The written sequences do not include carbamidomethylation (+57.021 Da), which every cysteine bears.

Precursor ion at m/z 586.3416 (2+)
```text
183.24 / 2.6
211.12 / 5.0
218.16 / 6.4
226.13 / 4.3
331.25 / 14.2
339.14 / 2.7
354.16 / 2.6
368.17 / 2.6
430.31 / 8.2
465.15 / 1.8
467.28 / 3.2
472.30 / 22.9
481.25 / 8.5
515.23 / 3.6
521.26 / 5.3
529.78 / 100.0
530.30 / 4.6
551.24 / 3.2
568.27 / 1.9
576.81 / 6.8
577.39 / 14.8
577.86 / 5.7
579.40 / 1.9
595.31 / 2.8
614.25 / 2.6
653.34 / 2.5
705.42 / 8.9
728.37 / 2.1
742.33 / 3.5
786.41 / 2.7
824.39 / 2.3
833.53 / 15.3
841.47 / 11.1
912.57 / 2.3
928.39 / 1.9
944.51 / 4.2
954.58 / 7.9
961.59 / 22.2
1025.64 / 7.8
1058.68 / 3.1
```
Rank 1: LPQQQFVLAK
Est. probability: 0.99
Modifications: none | Molecular formula: C55H90N14O14 | Mass error: -6.4 ppm | Explained intensity: 71% | Species: Prymnesium parvum
Fragment ions: 183.24 is a2, 211.12 is b2, 218.16 is y2, 331.25 is y3, 339.14 is b3, 430.31 is y4, 467.28 is b4, 481.25 is y8++, 529.78 is y9++, 595.31 is b5, 705.42 is y6, 742.33 is b6, 824.39 is b7-NH3, 833.53 is y7, 841.47 is b7, 944.51 is y8-NH3, 954.58 is b8, 961.59 is y8, 1025.64 is b9, 1058.68 is y9

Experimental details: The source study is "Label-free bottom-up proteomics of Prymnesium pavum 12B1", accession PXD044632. The sample was sourced from Prymnesium parvum. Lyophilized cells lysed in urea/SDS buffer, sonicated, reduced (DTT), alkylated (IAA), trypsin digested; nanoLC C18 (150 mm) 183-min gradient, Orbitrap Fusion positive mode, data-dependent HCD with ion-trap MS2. Recorded for this sample: strain: 12B1; material: lyophilized cell pellet; extract: tryptic peptides (urea/SDS lysate). Enzymatic digestion was performed using trypsin. The fragmentation method was CID, and the measurements were made on Orbitrap Fusion. MS2 resolution: low (0.5 m/z tolerance).